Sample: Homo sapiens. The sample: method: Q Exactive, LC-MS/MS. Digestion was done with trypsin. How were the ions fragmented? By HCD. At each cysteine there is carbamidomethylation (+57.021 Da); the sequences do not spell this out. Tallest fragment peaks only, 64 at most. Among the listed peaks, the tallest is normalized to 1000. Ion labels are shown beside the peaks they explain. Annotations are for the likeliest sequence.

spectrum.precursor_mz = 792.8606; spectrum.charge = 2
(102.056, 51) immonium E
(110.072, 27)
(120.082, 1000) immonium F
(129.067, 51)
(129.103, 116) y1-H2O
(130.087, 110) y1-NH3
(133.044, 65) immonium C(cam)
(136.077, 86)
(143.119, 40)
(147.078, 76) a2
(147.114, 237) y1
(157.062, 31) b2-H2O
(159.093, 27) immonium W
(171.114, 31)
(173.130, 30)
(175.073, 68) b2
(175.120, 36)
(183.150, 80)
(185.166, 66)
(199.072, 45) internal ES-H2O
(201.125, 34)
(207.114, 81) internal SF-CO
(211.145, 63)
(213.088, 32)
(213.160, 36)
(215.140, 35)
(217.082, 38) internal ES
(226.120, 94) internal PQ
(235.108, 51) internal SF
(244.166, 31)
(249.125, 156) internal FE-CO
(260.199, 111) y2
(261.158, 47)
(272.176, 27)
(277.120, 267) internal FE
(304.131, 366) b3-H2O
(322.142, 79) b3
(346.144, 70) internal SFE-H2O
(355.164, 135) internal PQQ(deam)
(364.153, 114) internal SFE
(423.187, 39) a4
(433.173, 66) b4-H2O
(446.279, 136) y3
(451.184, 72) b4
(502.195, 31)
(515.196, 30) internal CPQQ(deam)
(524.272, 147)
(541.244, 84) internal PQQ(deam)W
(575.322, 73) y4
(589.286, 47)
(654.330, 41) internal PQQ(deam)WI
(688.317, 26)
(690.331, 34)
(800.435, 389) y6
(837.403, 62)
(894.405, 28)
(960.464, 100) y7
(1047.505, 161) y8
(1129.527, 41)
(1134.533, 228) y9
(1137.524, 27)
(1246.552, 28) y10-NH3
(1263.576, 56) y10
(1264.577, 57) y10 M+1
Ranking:
- SSFESSCPQQ(deam)WIK - 95%
Modifications: deamidation on Q10
Chemical formula: C69H101N17O24S
Calculated monoisotopic mass: 1583.6926 Da
From protein: Cytochrome c oxidase assembly factor 6 homolog (COA6, Q5JTJ3)
Protein positions: 84-96
Taxon: Homo sapiens